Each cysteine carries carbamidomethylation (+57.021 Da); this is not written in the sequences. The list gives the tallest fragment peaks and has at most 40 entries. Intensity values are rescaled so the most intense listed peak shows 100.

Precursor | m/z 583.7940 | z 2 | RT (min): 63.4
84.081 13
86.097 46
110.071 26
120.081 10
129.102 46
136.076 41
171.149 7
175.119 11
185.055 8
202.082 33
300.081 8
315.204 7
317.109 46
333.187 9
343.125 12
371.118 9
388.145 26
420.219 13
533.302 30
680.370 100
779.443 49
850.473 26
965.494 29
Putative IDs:
* SNDAVFISGTR | confident, 99%
Bond coverage: 8 of 10
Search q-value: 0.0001
Protein: Glideosome-associated connector (PBANKA_1137800, A0A509APX7)
Protein positions: 1415-1425
Residues the ladder does not order: S1-N2, G9-T10
Annotation:
175.119 y1
333.187 y3
420.219 y4
533.302 y5
680.370 y6
779.443 y7
850.473 y8
965.494 y9
202.082 b2
317.109 b3
388.145 b4
185.055 b2-NH3
300.081 b3-NH3
371.118 b4-NH3
86.097 L/I immonium
120.081 F immonium

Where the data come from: The digest was prepared with trypsin. Measurements were performed with Q Exactive Plus as the instrument.